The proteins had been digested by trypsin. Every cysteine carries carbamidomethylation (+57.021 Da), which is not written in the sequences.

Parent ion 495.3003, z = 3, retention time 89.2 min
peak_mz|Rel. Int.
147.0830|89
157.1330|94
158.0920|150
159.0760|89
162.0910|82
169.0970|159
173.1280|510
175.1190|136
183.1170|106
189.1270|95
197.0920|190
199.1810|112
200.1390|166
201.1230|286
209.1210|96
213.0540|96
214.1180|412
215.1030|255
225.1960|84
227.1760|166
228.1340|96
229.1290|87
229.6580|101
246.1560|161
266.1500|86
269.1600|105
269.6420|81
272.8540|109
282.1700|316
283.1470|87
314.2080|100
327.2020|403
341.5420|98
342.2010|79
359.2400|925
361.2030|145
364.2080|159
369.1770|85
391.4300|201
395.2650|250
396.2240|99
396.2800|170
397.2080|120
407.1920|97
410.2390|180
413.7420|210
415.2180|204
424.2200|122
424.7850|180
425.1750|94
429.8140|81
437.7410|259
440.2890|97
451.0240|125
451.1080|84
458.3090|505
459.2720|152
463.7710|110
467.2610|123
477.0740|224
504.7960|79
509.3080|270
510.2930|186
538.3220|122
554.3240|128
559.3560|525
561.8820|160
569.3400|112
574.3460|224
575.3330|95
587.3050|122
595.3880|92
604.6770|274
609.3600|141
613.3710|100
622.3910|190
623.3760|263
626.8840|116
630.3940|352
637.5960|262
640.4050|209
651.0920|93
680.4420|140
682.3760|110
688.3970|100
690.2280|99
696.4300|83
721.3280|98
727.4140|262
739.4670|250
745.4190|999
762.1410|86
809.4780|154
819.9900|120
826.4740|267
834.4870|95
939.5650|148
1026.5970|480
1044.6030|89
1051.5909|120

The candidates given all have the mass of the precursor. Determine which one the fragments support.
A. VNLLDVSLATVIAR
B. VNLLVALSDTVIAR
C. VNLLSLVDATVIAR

C - VNLLSLVDATVIAR. For the b and y ions, the match counts are 12 for A, 11 for B and 14 for C.

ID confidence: 0.99
Assignments: 175.1190 y1; 246.1560 y2; 359.2400 y3; 458.3090 y4; 229.6580 y4++; 559.3560 y5; 630.3940 y6; 745.4190 y7; 1044.6030 y10; 214.1180 b2; 327.2020 b3; 440.2890 b4; 640.4050 b6; 739.4670 b7; 158.0920 y1-NH3; 229.1290 y2-NH3; 613.3710 y6-NH3; 727.4140 y7-H2O; 364.2080 y7-H2O++; 826.4740 y8-H2O; 413.7420 y8-H2O++; 939.5650 y9-H2O; 626.8840 y12-H2O++; 197.0920 b2-NH3; 509.3080 b5-H2O; 510.2930 b5-NH3; 622.3910 b6-H2O; 623.3760 b6-NH3; 173.1280 LS-CO internal; 199.1810 LL-CO internal; 200.1390 NL-CO internal; 201.1230 LS internal; 215.1030 VD internal; 227.1760 LL internal; 228.1340 NL internal; 314.2080 LLS internal; 415.2180 SLVD internal